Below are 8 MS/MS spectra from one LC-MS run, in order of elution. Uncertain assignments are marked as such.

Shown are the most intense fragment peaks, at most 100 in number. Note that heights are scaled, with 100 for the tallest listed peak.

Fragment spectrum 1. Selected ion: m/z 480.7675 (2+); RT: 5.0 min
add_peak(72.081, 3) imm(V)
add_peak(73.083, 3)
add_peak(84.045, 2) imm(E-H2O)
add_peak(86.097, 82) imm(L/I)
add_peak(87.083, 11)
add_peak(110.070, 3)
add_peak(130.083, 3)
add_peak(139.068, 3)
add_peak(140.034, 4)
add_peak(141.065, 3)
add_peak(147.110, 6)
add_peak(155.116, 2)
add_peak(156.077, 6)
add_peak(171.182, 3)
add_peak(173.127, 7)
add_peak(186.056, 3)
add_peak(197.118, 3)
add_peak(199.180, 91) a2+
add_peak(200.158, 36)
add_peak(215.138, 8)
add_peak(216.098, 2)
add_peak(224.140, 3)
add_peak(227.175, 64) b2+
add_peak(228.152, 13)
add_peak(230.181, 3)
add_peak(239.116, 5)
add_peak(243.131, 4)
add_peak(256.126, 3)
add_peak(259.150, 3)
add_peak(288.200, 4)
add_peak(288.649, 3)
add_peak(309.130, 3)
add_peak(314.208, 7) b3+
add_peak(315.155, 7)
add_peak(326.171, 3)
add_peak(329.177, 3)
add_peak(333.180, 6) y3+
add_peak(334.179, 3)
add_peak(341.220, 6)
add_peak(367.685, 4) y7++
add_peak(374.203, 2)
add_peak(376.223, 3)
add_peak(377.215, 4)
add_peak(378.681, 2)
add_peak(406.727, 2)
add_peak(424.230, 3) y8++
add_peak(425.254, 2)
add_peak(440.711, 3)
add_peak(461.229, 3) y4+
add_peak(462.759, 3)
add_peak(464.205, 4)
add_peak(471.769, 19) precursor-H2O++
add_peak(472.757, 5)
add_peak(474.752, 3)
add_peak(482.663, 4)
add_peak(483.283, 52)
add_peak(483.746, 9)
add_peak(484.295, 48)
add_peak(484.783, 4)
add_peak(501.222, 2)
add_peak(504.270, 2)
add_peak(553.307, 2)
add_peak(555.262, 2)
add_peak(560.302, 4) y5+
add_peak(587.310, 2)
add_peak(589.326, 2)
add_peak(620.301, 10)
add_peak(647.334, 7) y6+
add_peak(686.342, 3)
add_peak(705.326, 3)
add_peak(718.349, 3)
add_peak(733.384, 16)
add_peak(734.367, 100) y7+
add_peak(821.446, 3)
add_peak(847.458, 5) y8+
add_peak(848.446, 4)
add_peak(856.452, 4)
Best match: LLSSVQGEK
Certainty: confident
Calculated mass: 959.5288 Da; Bond coverage: 6 of 8; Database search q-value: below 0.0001; Order not shown by the fragments: G7-K9

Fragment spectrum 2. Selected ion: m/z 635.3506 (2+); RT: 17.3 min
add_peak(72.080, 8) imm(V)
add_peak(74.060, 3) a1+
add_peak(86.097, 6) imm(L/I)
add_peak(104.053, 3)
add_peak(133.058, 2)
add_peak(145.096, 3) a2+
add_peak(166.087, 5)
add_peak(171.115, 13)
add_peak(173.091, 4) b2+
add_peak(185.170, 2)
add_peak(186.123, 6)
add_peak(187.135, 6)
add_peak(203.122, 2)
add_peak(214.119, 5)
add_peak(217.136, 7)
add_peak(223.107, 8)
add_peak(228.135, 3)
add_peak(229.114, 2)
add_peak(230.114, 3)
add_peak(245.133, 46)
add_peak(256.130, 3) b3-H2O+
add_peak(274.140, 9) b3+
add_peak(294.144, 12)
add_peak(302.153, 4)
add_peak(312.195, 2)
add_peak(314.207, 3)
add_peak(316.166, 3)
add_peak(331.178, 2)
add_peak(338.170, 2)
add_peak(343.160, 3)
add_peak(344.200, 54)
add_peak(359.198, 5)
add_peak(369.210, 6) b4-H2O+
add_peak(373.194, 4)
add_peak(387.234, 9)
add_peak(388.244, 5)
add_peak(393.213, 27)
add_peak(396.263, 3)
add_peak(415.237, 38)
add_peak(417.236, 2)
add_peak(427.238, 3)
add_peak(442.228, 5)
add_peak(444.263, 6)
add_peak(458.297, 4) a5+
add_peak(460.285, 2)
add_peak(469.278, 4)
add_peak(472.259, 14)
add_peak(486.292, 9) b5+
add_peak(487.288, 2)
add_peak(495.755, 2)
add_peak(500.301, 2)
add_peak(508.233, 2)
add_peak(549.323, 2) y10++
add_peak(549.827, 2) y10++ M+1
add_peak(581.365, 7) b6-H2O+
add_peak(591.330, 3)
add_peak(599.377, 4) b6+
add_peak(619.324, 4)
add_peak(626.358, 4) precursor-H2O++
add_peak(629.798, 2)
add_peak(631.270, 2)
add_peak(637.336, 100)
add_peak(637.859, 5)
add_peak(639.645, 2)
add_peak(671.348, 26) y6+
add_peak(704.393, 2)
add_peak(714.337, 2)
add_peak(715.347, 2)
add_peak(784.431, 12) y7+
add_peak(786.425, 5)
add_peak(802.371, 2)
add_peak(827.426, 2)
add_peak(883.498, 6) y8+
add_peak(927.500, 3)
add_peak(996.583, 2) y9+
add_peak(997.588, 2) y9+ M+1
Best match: TATLVLPVGENR
Certainty: possible
Alternative assignments: TATLVIPVGENR (possible)

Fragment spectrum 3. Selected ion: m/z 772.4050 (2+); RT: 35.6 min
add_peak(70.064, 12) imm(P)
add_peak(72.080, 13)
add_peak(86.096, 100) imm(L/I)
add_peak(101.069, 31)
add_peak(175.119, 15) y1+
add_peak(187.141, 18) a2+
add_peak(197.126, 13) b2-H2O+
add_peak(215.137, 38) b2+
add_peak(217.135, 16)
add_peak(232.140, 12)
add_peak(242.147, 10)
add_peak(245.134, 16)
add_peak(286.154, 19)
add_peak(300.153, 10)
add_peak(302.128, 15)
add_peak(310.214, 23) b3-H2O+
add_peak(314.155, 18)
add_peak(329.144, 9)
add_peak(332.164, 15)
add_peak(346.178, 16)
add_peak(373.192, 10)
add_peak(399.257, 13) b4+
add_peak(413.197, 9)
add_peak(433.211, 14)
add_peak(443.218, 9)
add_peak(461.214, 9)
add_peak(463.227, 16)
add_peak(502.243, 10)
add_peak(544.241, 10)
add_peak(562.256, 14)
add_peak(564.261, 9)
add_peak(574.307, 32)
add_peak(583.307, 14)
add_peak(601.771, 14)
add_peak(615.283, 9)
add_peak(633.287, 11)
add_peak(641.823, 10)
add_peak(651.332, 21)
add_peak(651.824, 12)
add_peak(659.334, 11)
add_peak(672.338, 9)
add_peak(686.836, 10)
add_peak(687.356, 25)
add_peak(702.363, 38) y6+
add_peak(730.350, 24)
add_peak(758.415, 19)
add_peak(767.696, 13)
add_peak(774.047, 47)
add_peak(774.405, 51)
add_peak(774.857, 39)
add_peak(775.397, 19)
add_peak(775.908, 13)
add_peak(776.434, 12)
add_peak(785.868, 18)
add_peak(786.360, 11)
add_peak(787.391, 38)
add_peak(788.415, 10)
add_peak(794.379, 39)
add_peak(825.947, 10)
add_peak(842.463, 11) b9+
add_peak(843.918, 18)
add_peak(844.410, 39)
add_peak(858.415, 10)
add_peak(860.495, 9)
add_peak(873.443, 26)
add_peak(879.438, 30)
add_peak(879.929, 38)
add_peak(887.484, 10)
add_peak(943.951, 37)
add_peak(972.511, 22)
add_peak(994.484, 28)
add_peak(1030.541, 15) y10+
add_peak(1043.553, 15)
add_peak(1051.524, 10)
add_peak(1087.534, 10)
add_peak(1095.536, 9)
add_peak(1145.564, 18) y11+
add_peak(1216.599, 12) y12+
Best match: ITLADGSLAPLDMAR
Certainty: probable
Calculated mass: 1542.8076 Da; Bond coverage: 6 of 14; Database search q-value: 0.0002; Order not shown by the fragments: I1-T2, G6-A9, P10-A14

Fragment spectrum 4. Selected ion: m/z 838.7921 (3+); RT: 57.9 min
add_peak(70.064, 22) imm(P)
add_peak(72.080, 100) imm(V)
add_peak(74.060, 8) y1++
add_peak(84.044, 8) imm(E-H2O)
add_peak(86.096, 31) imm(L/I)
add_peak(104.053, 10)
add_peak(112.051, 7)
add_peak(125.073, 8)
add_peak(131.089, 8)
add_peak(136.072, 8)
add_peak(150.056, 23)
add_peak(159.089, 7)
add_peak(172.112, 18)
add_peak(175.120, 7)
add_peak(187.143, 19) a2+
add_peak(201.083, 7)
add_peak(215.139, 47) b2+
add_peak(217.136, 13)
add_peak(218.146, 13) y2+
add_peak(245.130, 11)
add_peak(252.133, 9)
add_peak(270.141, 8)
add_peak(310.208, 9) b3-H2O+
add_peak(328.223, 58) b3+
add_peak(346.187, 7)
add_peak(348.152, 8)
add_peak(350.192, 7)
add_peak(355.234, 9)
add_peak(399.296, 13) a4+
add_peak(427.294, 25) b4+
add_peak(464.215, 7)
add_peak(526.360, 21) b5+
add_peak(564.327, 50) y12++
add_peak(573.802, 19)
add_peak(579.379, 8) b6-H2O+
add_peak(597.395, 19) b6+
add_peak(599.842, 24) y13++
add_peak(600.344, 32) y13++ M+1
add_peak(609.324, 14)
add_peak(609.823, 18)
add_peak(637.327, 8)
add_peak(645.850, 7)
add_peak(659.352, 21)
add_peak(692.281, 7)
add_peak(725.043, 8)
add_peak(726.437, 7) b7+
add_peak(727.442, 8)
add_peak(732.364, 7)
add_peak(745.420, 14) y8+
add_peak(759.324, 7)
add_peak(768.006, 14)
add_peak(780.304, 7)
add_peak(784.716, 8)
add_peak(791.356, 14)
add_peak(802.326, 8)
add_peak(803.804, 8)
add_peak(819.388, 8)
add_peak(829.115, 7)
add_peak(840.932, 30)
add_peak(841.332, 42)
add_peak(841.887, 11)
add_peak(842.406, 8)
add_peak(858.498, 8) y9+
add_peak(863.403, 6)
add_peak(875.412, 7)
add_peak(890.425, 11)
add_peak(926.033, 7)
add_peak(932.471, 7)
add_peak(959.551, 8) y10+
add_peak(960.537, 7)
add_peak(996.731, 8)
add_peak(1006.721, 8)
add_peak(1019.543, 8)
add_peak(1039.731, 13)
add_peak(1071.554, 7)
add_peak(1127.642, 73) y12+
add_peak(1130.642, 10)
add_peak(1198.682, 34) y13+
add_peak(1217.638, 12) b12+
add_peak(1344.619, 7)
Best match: TILVVAEYEAGAVAPATLNTVAAAAK
Certainty: confident
Calculated mass: 2513.3741 Da; Bond coverage: 14 of 25; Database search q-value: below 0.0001; Order not shown by the fragments: T1-I2, Y8-A12, P15-A16, N19-A24

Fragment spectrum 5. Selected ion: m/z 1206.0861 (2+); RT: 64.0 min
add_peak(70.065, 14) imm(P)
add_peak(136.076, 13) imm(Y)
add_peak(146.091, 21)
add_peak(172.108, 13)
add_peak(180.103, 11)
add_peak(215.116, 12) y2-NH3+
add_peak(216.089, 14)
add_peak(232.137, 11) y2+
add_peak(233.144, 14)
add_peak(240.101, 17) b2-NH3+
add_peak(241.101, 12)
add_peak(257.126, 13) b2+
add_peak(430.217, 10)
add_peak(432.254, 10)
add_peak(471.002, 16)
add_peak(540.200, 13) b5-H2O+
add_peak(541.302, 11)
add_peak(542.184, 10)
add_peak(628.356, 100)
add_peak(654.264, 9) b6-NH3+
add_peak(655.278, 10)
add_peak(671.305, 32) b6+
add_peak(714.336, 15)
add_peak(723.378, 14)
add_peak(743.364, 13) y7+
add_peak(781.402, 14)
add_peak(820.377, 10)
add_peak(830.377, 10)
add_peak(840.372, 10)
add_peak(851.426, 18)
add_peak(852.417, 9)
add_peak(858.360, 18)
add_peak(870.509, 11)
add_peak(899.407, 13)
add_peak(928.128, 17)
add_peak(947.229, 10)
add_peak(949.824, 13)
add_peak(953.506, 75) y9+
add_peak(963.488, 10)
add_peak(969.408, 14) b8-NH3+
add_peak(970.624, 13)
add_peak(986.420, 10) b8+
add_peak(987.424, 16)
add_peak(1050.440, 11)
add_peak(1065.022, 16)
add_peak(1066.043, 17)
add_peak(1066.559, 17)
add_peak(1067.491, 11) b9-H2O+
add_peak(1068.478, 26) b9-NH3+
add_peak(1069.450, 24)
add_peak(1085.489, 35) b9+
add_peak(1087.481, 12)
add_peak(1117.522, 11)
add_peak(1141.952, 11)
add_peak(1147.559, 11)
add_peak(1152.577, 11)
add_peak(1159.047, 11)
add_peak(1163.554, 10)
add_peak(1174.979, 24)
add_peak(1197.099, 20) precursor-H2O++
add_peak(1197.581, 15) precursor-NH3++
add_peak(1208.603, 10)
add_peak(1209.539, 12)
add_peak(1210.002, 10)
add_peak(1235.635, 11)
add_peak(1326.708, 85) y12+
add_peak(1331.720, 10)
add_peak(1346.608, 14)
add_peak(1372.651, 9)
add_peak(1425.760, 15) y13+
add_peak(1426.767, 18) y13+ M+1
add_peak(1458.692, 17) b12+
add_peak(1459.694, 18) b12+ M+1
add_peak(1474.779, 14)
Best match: QQDGELWEVPYLPIDPADIGR
Certainty: probable
Calculated mass: 2410.1805 Da; Bond coverage: 7 of 20; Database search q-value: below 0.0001; Order not shown by the fragments: D3-L6, W7-E8, P10-L12, P13-I14, D15-I19, G20-R21

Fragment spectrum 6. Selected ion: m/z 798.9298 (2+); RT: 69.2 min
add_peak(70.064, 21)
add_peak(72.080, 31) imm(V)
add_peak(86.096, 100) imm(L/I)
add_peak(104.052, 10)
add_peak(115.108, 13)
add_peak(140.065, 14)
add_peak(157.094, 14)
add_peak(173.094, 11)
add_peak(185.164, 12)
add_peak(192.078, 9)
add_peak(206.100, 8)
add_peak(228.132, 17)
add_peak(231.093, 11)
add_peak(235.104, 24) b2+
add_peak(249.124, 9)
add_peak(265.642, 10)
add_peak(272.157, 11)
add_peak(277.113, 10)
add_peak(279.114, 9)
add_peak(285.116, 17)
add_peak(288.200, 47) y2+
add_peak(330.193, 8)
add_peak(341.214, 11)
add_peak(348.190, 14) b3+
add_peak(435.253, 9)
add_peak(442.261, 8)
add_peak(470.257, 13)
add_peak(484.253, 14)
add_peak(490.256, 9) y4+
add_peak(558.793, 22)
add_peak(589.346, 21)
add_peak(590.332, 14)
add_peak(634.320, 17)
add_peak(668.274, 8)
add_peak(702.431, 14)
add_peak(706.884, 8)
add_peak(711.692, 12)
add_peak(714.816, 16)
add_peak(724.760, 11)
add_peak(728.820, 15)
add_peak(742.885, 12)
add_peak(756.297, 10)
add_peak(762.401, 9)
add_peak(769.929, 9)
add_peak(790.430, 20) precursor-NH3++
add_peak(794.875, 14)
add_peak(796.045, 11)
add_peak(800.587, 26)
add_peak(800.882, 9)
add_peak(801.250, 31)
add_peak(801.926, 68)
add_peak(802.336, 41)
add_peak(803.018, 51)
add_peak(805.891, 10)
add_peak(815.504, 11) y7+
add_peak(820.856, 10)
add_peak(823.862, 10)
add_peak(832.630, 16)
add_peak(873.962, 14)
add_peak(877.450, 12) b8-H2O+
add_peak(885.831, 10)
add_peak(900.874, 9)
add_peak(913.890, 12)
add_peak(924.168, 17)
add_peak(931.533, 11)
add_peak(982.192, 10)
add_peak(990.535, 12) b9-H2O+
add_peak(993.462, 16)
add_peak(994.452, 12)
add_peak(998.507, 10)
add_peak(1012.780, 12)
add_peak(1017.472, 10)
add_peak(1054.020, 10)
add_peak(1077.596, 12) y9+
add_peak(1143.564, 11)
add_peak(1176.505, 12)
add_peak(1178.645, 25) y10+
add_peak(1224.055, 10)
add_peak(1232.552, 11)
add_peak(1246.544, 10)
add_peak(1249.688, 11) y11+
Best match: FSIATFDLIVSDLR
Certainty: confident
Calculated mass: 1595.8559 Da; Bond coverage: 7 of 13; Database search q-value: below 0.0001; Order not shown by the fragments: F1-S2, F6-D7, L8-V10, S11-D12, L13-R14

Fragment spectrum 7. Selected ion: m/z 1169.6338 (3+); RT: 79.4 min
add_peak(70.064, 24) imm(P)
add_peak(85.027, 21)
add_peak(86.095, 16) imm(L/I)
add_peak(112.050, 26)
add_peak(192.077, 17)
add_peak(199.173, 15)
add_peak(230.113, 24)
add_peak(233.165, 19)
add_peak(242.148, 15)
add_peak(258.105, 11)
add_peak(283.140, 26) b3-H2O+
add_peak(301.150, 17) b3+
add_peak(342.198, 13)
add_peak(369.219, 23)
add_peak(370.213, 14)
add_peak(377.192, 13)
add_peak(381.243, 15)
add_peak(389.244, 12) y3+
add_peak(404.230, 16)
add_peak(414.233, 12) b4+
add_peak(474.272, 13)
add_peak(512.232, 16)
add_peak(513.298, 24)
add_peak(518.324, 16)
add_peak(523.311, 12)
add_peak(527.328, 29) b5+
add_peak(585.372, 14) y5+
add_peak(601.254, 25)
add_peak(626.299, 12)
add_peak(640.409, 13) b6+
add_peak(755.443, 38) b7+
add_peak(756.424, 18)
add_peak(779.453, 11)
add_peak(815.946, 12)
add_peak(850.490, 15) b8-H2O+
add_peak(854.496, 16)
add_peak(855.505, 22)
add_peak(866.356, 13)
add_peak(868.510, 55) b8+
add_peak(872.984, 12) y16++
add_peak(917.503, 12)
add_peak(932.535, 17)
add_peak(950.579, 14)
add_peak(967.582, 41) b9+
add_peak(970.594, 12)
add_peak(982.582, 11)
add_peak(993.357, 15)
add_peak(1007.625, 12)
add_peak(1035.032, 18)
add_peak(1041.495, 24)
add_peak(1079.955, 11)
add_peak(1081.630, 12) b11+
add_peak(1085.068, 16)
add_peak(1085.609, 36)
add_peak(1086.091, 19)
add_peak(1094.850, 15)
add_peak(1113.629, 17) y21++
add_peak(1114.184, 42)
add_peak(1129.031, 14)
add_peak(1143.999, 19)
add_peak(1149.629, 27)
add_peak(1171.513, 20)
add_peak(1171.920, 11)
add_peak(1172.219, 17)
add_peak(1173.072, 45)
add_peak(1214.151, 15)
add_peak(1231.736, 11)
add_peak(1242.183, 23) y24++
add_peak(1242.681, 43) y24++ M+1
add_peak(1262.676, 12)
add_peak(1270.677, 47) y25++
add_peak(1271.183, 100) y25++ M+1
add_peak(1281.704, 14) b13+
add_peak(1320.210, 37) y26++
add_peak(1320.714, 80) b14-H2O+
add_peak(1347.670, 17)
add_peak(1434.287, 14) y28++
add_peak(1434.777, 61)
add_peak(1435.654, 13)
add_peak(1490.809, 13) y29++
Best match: ATQLLLDIVGGEAGPVVEAVSEQHLPQVAPVTLR
Certainty: probable
Calculated mass: 3505.9144 Da; Bond coverage: 13 of 33; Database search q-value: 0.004; Order not shown by the fragments: A1-Q3, E12-A13, G14-E18, A19-A29, P30-V31, T32-R34

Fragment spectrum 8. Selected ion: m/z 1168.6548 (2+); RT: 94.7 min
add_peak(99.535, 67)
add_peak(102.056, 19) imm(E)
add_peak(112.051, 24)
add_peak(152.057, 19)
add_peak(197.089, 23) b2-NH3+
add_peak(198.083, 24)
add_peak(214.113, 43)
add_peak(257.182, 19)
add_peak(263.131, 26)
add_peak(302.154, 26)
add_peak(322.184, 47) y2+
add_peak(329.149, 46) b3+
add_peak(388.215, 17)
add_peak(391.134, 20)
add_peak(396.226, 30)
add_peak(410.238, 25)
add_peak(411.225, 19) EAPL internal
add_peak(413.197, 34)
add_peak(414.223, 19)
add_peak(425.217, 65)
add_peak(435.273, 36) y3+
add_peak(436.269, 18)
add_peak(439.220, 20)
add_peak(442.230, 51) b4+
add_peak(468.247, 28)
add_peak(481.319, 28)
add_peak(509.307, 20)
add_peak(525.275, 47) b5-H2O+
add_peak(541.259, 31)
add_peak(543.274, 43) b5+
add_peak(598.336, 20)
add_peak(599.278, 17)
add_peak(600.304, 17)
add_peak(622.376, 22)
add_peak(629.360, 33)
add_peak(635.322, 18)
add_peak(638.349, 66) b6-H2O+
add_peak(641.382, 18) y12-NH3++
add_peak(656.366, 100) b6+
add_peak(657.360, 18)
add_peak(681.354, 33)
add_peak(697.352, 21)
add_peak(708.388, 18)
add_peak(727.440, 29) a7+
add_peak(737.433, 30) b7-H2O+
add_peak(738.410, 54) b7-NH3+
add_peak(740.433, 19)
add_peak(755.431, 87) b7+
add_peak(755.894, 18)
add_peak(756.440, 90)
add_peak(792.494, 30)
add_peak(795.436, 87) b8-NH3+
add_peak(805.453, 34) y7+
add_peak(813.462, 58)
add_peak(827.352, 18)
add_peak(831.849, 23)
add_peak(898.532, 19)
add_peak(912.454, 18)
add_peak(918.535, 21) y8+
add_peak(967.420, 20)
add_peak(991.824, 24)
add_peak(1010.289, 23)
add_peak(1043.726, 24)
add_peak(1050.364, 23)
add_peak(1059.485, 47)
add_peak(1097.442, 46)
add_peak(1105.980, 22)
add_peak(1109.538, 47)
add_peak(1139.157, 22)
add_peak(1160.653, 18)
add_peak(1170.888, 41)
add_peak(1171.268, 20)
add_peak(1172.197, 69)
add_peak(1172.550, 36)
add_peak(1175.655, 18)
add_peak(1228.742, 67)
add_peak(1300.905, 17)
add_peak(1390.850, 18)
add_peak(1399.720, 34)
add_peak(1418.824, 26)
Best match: NVDLTIVGPEAPLVIGVVDLFR
Certainty: probable
Calculated mass: 2335.3151 Da; Bond coverage: 9 of 21; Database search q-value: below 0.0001; Order not shown by the fragments: N1-D3, G8-V14, G16-D19, F21-R22

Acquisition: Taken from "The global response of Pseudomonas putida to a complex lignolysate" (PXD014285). The sample was prepared from Pseudomonas putida KT2440. Experimental condition: strain: KT2440; material: cell pellet; time: 10 hours. Protease for the digest: trypsin. Which instrument? 6550 iFunnel Q-TOF LC/MS.